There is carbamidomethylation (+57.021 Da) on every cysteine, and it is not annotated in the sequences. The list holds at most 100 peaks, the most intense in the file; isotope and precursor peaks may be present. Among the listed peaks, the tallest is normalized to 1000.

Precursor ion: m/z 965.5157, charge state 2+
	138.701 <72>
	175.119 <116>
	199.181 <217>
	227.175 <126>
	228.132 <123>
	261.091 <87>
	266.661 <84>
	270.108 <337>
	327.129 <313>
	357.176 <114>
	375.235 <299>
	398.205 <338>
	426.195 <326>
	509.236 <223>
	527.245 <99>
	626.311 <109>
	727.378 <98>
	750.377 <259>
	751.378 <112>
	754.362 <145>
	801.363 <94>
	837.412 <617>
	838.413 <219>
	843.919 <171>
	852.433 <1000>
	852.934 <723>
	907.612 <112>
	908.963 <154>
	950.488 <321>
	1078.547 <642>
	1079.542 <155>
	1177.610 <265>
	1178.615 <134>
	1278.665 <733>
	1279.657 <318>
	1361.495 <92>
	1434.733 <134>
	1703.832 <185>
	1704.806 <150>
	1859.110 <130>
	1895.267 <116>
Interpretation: ILPGDGVTVQISPYDLSR, near certain, 99%
Monoisotopic mass: 1929.0207 Da | Explained intensity: 80% | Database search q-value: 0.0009 | Order not fixed by the main ion series: P3-D5, G6-V7, P13-D15, L16-S17
Annotated peaks: 175.119 y1 +R, 375.235 y3 +LS, 750.377 y6 +PYD, 837.412 y7 +S, 950.488 y8 +I, 1078.547 y9 +Q, 1177.610 y10 +V, 1278.665 y11 +T, 1434.733 y13 +GV, 1703.832 y16 +PGD, 852.433 y16^2, 908.963 y17^2 +L, 227.175 b2 +IL, 843.919 y16-17^2, 199.181 a2, 228.132 int. VQ, 270.108 int. PGD, 327.129 int. PGDG, 426.195 int. PGDGV, 527.245 int. PGDGVT, 751.378 y6+i, 838.413 y7+i, 852.934 y16^2+i, 1079.542 y9+i, 1178.615 y10+i, 1279.657 y11+i

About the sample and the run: Proteins were cut into peptides with trypsin. How were the spectra acquired? On Q Exactive HF, using HCD.